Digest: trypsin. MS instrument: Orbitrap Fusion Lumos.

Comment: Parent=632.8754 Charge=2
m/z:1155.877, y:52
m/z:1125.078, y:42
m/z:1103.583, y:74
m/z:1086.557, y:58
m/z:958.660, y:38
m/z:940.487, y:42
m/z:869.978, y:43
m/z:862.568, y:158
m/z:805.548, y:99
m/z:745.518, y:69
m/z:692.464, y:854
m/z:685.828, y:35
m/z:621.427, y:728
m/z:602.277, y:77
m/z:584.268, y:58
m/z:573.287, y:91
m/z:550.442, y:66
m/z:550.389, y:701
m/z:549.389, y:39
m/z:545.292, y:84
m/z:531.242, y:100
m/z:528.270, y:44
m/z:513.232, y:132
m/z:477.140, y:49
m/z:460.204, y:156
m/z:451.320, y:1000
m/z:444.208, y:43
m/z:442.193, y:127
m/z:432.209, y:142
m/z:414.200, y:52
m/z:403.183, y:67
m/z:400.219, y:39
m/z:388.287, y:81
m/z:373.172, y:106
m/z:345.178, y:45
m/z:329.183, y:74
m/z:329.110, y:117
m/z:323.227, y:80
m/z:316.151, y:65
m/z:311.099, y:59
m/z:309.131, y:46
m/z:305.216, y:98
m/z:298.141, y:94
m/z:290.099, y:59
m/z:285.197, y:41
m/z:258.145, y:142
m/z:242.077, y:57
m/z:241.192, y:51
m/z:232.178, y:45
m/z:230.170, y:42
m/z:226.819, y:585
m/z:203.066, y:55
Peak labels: 451.320: y1 +K[TMTpro], 550.389: y2 +V, 621.427: y3 +A, 692.464: y4 +A, 805.548: y5 +L, 862.568: y6 +G, 316.151: b3 +LSD, 403.183: b4 +S, 460.204: b5 +G, 573.287: b6 +L, 298.141: b3-18, 442.193: b5-18, 432.209: a5, 545.292: a6, 203.066: internal SD, 258.145: internal SGL, 290.099: internal SDS, 329.183: internal SGLA, 373.172: internal DSGL, 305.216: intact tag
Sequences that fit:
  LSDSGLAAVK[TMTpro], 0.99
PTMs: a TMTpro tag on K10
Precursor mass error: +0.3 ppm
Bond coverage: 7 of 9
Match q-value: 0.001
Protein match: NADH dehydrogenase I chain E (nuoE, Q6MIR6)
Residues: 6-15
Protein's organism: Bdellovibrio bacteriovorus
Neutral mass: 1263.736 Da